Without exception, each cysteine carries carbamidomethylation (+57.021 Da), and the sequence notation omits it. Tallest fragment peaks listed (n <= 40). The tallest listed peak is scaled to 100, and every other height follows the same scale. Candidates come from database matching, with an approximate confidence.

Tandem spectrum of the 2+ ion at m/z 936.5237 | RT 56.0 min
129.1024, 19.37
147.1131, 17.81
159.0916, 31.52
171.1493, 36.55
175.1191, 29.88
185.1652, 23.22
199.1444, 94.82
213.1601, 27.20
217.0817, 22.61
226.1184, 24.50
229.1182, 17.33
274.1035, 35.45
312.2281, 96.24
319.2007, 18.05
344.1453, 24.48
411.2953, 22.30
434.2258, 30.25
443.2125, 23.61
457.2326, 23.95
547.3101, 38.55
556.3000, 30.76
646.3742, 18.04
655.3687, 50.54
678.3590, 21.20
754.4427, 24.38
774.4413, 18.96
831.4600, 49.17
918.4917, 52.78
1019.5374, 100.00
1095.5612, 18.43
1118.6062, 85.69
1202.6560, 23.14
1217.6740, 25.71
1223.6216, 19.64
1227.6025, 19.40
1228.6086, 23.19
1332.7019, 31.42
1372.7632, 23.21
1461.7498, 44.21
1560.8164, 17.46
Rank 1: VVLVEDVVTSGGAVLDATK (firm)
Precursor error: +4.1 ppm
Matched intensity: 76%
Source protein: Orotate phosphoribosyltransferase (pyrE, Q0RRU5)
Protein positions: 111-129
Order taken from the database: G12-A13, A17-T18
What each peak is: 129.1024 [y1-H2O] | 147.1131 [y1] | 171.1493 [a2] | 185.1652 [int(VL-CO)] | 199.1444 [b2] | 213.1601 [int(VL)] | 229.1182 [int(VE)] | 312.2281 [b3] | 319.2007 [y3] | 344.1453 [int(VED)] | 411.2953 [b4] | 434.2258 [y4] | 443.2125 [int(VEDV)] | 457.2326 [int(LVED)] | 547.3101 [y5] | 646.3742 [y6] | 655.3687 [b6] | 754.4427 [b7] | 774.4413 [y8] | 831.4600 [y9] | 918.4917 [y10] | 1019.5374 [y11] | 1118.6062 [y12] | 1217.6740 [y13] | 1332.7019 [y14] | 1461.7498 [y15] | 1560.8164 [y16]

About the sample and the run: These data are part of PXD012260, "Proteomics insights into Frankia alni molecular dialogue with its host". Species of origin: Frankia alni ACN14a. Experimental condition: strain: ACN14a. Protease: trypsin. Source instrument: Q Exactive.